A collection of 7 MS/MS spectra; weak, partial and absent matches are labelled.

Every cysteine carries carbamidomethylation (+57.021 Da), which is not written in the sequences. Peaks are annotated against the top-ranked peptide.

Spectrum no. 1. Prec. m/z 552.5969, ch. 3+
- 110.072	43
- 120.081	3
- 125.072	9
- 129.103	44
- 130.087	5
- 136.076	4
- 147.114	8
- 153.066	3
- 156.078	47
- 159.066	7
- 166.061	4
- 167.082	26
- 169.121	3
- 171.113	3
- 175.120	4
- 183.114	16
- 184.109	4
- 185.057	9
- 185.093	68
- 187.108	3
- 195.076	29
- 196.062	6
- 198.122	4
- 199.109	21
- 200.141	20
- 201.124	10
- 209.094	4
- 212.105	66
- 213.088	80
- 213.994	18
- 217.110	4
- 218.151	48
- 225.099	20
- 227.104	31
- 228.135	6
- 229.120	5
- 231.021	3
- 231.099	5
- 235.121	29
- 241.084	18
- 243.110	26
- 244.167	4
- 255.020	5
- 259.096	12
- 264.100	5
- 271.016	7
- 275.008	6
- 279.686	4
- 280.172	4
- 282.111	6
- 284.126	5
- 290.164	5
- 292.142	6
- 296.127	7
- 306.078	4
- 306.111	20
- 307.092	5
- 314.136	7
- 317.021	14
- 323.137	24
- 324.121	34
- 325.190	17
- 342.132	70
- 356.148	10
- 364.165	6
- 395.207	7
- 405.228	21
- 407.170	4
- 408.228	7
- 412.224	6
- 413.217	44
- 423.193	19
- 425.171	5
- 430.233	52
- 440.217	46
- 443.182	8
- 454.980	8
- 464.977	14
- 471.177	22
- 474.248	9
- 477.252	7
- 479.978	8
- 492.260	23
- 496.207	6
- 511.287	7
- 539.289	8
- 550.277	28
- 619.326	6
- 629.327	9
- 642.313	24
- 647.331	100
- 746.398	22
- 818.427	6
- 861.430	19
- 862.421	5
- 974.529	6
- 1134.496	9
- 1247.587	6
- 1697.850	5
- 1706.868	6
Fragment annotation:
156.08: y1
243.11: y2
413.22: y4
550.28: y5
647.33: y6
746.40: y7
861.43: y8
213.09: b2
342.13: b3
471.18: b4
225.10: y2-H2O
395.21: y4-H2O
195.08: b2-H2O
324.12: b3-H2O
185.09: a2
314.14: a3
443.18: a4
171.11: int GI
183.11: int IS-H2O
184.11: int PN-CO
199.11: int PE-CO
200.14: int NL-CO
201.12: int IS
209.09: int PE-H2O
212.11: int PN
227.10: int PE
228.14: int NL
229.12: int LD
231.10: int EE-CO
235.12: int PH
241.08: int EE-H2O
259.10: int EE
292.14: int PHG
325.19: int PNL
356.15: int PEE
405.23: int PHGI
440.22: int PNLD
492.26: int PHGIS
539.29: int PNLDV
110.07: imm H
Ranked matches:
#1 DPEEPNLDVPHGISH 0.99
Theoretical neutral mass: 1654.7587 Da; From protein: Protein HEXIM2 (HEXIM2, Q96MH2)

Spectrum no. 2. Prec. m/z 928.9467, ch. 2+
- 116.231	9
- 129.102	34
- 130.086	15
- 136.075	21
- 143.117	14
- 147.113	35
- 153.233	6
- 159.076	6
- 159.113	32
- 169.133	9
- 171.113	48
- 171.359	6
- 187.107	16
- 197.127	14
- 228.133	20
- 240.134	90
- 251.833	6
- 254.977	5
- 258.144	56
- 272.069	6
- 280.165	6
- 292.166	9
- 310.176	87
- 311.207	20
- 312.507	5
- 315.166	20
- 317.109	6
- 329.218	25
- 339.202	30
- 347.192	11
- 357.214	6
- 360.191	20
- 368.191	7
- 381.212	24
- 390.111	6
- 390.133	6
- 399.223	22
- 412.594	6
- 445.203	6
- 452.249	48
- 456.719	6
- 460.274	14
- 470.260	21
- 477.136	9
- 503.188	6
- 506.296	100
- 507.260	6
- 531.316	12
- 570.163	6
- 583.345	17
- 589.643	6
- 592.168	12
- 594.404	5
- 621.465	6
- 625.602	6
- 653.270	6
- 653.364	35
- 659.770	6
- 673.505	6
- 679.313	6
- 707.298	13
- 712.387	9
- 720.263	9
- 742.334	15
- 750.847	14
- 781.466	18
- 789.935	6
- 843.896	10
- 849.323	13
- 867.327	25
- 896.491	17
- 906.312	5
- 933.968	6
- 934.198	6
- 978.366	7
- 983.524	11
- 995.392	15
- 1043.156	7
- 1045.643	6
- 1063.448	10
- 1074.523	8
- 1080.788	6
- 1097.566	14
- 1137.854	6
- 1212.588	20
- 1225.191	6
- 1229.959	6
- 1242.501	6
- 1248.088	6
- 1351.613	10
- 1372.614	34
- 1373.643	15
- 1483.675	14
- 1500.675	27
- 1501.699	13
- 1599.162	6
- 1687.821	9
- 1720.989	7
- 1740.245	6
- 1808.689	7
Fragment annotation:
147.11: y1
310.18: y2
506.30: y4
653.36: y5
781.47: y6
896.49: y7
983.52: y8
1097.57: y9
1212.59: y10
1372.61: y11
1500.68: y12
750.85: y12²⁺
843.90: y14²⁺
171.11: b2
258.14: b3
357.21: b4
1351.61: b12
129.10: y1-H2O
130.09: y1-NH3
292.17: y2-H2O
1483.68: y12-NH3
742.33: y12-NH3²⁺
240.13: b3-H2O
339.20: b4-H2O
143.12: a2
329.22: a4
159.08: int AS
159.11: int SV-CO
169.13: int PV-CO
187.11: int SV
197.13: int PV
228.13: int VQ
315.17: int SVQ
317.11: int DNS
360.19: int PVY
390.11: int CDN
445.20: int NSDK
477.14: int CDNS
503.19: int VQCD
507.26: int FPVY
136.08: imm Y
Ranked matches:
#1 VASVQCDNSDKFPVYK 0.99
Theoretical neutral mass: 1855.8774 Da; From protein: Platelet glycoprotein Ib alpha chain (GP1BA, P07359)

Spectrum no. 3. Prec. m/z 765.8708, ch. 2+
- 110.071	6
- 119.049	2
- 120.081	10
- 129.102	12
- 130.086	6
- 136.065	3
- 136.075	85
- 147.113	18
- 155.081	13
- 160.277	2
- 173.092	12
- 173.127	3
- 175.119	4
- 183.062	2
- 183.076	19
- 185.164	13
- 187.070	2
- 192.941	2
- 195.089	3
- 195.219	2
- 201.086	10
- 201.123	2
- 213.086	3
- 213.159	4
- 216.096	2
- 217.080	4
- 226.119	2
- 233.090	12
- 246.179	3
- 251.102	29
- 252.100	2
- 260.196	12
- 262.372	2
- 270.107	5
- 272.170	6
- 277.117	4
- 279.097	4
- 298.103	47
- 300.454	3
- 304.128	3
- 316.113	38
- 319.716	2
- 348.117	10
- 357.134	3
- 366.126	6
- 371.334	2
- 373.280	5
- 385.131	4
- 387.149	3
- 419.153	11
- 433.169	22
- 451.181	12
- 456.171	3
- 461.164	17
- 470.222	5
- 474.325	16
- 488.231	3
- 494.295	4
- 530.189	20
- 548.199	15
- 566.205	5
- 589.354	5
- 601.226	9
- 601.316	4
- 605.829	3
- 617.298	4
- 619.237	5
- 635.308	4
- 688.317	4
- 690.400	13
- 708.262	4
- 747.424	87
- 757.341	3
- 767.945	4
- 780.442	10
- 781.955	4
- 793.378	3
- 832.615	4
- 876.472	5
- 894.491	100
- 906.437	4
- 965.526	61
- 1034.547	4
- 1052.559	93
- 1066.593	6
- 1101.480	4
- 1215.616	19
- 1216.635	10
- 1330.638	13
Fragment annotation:
147.11: y1
260.20: y2
373.28: y3
474.33: y4
589.35: y5
690.40: y6
747.42: y7
894.49: y8
965.53: y9
1052.56: y10
1215.62: y11
1330.64: y12
201.09: b2
316.11: b3
566.21: b5
129.10: y1-H2O
130.09: y1-NH3
876.47: y8-H2O
1034.55: y10-H2O
183.08: b2-H2O
298.10: b3-H2O
461.16: b4-H2O
548.20: b5-H2O
619.24: b6-H2O
173.09: a2
187.07: int AD
217.08: int TD
233.09: int YS-H2O
251.10: int YS
279.10: int DY
348.12: int DYS-H2O
366.13: int DYS
120.08: imm F
136.08: imm Y
Ranked matches:
#1 EADYSAFGTDTLIK 0.99
Theoretical neutral mass: 1529.7250 Da; From protein: Partitioning defective 6 homolog beta (PARD6B, Q9BYG5)

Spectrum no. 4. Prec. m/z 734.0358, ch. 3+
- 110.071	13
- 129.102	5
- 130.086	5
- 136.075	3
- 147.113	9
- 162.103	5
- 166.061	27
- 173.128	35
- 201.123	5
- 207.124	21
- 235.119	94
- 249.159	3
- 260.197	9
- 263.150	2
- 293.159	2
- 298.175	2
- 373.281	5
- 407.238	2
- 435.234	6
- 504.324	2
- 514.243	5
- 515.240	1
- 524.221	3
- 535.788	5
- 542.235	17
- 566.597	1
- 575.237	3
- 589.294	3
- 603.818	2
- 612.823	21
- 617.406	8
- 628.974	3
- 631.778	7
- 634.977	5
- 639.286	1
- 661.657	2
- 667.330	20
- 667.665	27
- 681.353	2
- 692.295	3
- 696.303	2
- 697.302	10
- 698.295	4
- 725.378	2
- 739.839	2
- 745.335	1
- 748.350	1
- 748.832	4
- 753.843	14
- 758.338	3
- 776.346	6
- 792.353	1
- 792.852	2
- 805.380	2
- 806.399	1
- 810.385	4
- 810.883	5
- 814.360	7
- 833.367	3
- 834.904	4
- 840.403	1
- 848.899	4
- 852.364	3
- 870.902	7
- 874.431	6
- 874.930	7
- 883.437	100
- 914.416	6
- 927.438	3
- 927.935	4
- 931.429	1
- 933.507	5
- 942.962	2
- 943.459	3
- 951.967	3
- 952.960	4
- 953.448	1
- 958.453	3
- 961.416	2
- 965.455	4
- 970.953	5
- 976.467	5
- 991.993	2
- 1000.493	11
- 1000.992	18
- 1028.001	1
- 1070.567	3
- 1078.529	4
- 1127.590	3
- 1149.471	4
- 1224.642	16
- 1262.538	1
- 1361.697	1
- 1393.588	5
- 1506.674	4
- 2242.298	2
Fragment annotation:
147.11: y1
260.20: y2
373.28: y3
504.32: y4
617.41: y5
933.51: y8
1070.57: y9
535.79: y9²⁺
1127.59: y10
1224.64: y11
612.82: y11²⁺
1361.70: y12
681.35: y12²⁺
806.40: y14²⁺
834.90: y15²⁺
883.44: y16²⁺
951.97: y17²⁺
634.98: y17³⁺
1000.49: y18²⁺
667.33: y18³⁺
201.12: b2
298.18: b3
435.23: b4
976.47: b9
792.35: b15²⁺
848.90: b16²⁺
914.42: b17²⁺
970.95: b18²⁺
129.10: y1-H2O
130.09: y1-NH3
603.82: y11-H2O²⁺
874.43: y16-H2O²⁺
874.93: y16-NH3²⁺
942.96: y17-H2O²⁺
943.46: y17-NH3²⁺
958.45: b9-H2O
173.13: a2
407.24: a4
207.12: int PH-CO
235.12: int PH
542.24: int PGYSH
639.29: int PHPGYS
110.07: imm H
136.08: imm Y
667.67: y18³⁺+i
1000.99: y18²⁺+i
Ranked matches:
#1 SIPHPGYSHPGHSNDLMLIK 0.80
#2 SIPHPGYSHPGHSNN[Deamidated]LMLIK 0.05
#3 other 0.15

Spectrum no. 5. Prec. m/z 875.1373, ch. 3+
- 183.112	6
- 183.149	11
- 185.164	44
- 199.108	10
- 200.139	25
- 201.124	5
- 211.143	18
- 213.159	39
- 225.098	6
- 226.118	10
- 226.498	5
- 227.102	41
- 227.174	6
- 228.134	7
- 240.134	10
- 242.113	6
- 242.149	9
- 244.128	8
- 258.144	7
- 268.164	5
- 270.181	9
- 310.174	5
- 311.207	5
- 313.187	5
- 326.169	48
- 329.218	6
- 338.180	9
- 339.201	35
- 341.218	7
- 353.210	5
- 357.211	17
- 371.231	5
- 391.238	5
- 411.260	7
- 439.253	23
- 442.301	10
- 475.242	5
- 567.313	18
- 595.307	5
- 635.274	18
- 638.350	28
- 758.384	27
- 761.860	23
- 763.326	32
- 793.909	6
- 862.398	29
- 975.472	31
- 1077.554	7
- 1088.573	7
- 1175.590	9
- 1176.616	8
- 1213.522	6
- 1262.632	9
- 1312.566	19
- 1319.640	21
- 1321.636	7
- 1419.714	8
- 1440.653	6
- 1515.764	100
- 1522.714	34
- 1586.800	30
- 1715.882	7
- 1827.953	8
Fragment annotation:
338.18: y2
475.24: y3
635.27: y4
763.33: y5
862.40: y6
975.47: y7
1088.57: y8
1175.59: y9
1262.63: y10
1319.64: y11
1515.76: y13
758.38: y13²⁺
1586.80: y14
793.91: y14²⁺
1827.95: y16
213.16: b2
270.18: b3
357.21: b4
339.20: b4-H2O
185.16: a2
329.22: a4
183.11: int SL-H2O
183.15: int LP-CO
199.11: int PE-CO
200.14: int VQ-CO
201.12: int SL
211.14: int LP
226.12: int VGS-H2O
227.10: int PE
227.17: int IL
228.13: int VQ
240.13: int GSL-H2O
242.15: int LQ
244.13: int VGS
258.14: int GSL
268.16: int APV
313.19: int LQA
326.17: int PEV
341.22: int VLQ
439.25: int LPEV
567.31: int PEVLQ
638.35: int PEVLQA
Ranked matches:
#1 IVGSLPEVLQAPVGSSILVQCHYR with an M+1 precursor 0.75
#2 IVGSLPEVLQ[Deamidated]APVGSSILVQCHYR 0.15
The 1 Da shift has two readings: isotope or deamidation.
From protein: Trem-like transcript 1 protein (TREML1, Q86YW5)

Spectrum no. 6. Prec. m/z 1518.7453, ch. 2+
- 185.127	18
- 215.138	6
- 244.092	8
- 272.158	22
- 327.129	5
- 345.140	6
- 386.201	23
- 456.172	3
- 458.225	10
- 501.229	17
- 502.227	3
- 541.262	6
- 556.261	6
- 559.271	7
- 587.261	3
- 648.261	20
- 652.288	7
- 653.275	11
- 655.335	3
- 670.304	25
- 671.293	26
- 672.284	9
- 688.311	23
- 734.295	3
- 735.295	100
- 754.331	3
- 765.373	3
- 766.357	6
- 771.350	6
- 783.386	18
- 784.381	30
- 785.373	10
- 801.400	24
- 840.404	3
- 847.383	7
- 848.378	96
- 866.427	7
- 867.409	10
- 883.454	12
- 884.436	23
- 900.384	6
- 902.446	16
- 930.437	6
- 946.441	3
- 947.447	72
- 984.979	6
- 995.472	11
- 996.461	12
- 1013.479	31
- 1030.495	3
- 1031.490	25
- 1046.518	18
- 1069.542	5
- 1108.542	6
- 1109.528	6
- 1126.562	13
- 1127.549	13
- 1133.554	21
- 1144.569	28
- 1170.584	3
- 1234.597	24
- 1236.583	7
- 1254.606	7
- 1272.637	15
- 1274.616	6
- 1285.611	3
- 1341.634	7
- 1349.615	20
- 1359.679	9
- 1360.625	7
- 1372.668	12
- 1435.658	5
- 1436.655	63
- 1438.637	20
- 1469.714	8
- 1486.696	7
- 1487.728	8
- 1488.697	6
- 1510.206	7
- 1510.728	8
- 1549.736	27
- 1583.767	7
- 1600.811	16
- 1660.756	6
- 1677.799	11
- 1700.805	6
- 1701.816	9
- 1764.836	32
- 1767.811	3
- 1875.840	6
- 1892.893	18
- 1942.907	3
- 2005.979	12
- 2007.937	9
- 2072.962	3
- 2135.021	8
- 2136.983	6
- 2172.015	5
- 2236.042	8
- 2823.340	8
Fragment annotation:
1234.60: y12
1349.62: y13
1436.66: y14
1549.74: y15
1677.80: y16
1764.84: y17
1892.89: y18
2005.98: y19
2135.02: y20
Ranked matches:
#1 [Carbamyl]-NLFLRVDEIQSQLSDTDRGIAGMGDLE with an M+1 precursor 0.45
#2 [Carbamyl]-N[Deamidated]LFLRVDEIQSQLSDTDRGIAGMGDLE 0.40
#3 other 0.15
The 1 Da shift has two readings: isotope or deamidation.

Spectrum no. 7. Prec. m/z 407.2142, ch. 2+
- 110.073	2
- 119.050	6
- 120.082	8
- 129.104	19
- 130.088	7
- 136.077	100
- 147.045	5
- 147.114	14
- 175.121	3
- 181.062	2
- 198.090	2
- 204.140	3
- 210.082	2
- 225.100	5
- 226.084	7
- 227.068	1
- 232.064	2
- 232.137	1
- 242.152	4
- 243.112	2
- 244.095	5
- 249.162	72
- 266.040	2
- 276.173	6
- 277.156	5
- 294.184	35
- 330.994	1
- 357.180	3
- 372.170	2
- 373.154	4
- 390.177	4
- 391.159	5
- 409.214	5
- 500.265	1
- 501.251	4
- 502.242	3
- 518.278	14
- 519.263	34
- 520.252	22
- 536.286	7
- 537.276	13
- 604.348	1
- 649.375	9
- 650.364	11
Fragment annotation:
147.11: y1
294.18: y2
409.21: y3
537.28: y4
650.36: y5
277.16: b2
520.25: b4
129.10: y1-H2O
130.09: y1-NH3
276.17: y2-H2O
519.26: y4-H2O
502.24: b4-H2O
249.16: a2
242.15: int IQ
244.10: int QN[Deamidated]
357.18: int IQN[Deamidated]
120.08: imm F
136.08: imm Y
Ranked matches:
#1 YIQN[Deamidated]FK 0.80
#2 other 0.20

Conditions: Sample from Homo sapiens. Method used for fragmentation: HCD.